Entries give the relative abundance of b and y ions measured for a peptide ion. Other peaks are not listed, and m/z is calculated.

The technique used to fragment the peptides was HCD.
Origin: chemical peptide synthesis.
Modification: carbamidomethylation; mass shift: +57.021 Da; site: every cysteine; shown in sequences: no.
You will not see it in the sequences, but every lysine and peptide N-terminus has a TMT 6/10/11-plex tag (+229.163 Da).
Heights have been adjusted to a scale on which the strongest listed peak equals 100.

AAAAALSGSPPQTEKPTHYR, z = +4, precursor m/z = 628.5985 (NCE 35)
175.119 17 [y1]
301.207 5 [b1]
372.244 5 [b2]
443.282 15 [b3]
495.939 7 [y10+++]
514.319 49 [b4]
515.803 7 [y6++]
528.289 34 [y11+++]
580.325 5 [y7++]
585.356 100 [b5]
630.849 7 [y8++]
673.342 12 [y5]
694.878 10 [y9++]
698.440 17 [b6]
743.404 54 [y10++]
785.472 7 [b7]
791.931 56 [y11++]
835.447 7 [y12++]
842.493 2 [b8]
863.957 22 [y13++]
907.473 27 [y14++]
929.525 7 [b9]
1030.599 5 [y6]
1260.690 2 [y8]
1485.801 5 [y10]

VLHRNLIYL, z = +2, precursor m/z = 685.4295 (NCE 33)
295.165 19 [y2]
329.239 29 [b1]
368.245 9 [b4++]
425.266 12 [b5++]
442.323 12 [b2]
481.809 49 [b6++]
538.351 100 [b7++]
579.382 5 [b3]
619.882 76 [b8++]
791.477 6 [y6]
928.536 18 [y7]
1041.620 31 [y8]
1075.694 9 [b7]

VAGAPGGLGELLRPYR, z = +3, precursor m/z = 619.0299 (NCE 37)
175.119 52 [y1]
296.172 3 [y4++]
329.239 39 [b1]
338.182 1 [y2]
352.714 4 [y5++]
400.276 17 [b2]
409.256 34 [y6++]
435.235 47 [y3]
457.297 28 [b3]
473.777 3 [y7++]
502.288 5 [y8++]
528.334 100 [b4]
558.830 4 [y9++]
587.341 6 [y10++]
591.336 4 [y4]
615.851 3 [y11++]
664.378 58 [y12++]
682.409 11 [b6]
699.896 10 [y13++]
704.420 5 [y5]
710.927 17 [b13++]
728.407 29 [y14++]
739.430 66 [b7]
759.454 3 [b14++]
763.926 88 [y15++]
817.504 5 [y6]
840.985 24 [b15++]
852.514 9 [b8]
909.536 7 [b9]
946.547 1 [y7]
1003.568 5 [y8]
1038.578 14 [b10]
1151.662 3 [b11]
1230.695 2 [y11]
1264.746 2 [b12]
1327.748 7 [y12]
1526.844 1 [y15]

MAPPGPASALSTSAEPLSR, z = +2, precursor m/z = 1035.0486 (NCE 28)
175.119 3 [y1]
262.151 1 [y2]
361.211 23 [b1]
432.248 76 [b2]
472.288 18 [y4]
529.301 8 [b3]
601.330 2 [y5]
672.367 1 [y6]
683.375 4 [b5]
759.400 2 [y7]
770.902 6 [y16++]
819.428 100 [y17++]
851.465 1 [b7]
854.947 8 [y18++]
860.447 1 [y8]
938.497 1 [b8]
947.479 3 [y9]
1009.534 2 [b9]
1060.563 2 [y10]
1122.618 2 [b10]
1131.600 2 [y11]
1209.650 1 [b11]
1218.632 2 [y12]
1386.722 3 [y14]
1443.744 3 [y15]
1540.797 7 [y16]
1597.809 5 [b15]
1637.849 24 [y17]
1708.886 5 [y18]

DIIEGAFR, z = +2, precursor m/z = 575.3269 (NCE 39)
175.119 100 [y1]
322.187 8 [y2]
345.197 89 [b1]
393.224 3 [y3]
450.246 70 [y4]
458.281 52 [b2]
571.365 37 [b3]
579.289 11 [y5]
692.373 13 [y6]
700.408 23 [b4]
757.429 39 [b5]
805.457 33 [y7]
828.466 32 [b6]
975.535 6 [b7]